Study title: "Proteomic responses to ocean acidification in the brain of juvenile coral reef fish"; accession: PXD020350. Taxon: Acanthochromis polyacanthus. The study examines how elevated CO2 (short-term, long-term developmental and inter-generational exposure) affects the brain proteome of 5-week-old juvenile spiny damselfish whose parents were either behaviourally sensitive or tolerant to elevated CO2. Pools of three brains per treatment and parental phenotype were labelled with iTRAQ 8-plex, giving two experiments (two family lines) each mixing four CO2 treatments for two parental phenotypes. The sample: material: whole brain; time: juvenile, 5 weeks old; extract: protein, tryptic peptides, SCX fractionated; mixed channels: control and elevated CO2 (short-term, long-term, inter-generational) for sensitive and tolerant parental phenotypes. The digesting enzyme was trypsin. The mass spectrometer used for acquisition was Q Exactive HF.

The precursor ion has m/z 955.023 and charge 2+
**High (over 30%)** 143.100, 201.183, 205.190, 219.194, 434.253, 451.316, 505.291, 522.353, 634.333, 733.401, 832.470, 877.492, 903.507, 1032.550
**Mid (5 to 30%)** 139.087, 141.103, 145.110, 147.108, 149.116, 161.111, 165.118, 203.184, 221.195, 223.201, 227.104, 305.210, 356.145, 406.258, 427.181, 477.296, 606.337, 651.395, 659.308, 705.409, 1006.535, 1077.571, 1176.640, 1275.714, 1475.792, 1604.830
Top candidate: (itraq8)-EAEVVAEPEEAK(itraq8)
Confidence: 99%
Explained intensity: 66%
Bond coverage: 10 of 11
Order not fixed by the main ion series: P8-E9
Ion assignments: y1 451.32, y2 522.35, y3 651.40, y5 877.49, y6 1006.54, y7 1077.57, y8 1176.64, y9 1275.71, y11 1475.79, b1 434.25, b2 505.29, b3 634.33, b4 733.40, b5 832.47, b6 903.51, b7 1032.55, a1 406.26, a2 477.30, a3 606.34, a4 705.41, int EP 227.10, int EPE 356.15, int AEPE 427.18, intact tag 305.21